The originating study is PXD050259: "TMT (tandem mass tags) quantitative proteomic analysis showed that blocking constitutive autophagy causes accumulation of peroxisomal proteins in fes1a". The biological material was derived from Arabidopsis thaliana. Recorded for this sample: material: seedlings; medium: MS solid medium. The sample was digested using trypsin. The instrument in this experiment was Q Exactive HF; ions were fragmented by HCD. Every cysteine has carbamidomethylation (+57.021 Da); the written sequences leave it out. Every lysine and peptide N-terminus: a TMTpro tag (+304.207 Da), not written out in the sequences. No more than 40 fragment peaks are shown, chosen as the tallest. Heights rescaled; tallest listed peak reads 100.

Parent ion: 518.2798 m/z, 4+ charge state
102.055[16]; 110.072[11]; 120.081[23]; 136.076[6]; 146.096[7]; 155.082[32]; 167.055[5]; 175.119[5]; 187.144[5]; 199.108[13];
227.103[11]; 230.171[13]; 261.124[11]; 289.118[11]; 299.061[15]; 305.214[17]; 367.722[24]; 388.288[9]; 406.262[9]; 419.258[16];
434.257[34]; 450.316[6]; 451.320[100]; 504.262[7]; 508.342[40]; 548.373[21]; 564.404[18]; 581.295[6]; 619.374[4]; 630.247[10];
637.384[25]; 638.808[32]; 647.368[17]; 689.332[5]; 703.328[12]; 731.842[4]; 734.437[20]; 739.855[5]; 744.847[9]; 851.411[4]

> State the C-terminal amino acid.
Lysine (K)

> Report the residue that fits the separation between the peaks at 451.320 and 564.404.
Gap 113.084: leucine or isoleucine (L/I), residue mass 113.084.

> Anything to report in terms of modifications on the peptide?
No, there is none to report.

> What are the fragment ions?
451.32  y1 +K
564.40  y2 +L
419.26  b1 +N
647.37  b3 +ID
581.30  b7++
638.81  b8++ +D
703.33  b9++ +E
504.26  y6-NH3++
744.85  b10-H2O++
619.37  a3
102.06  immonium E
305.21  whole tag

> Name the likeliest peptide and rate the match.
{"NIDERNDDETLK": "confident"}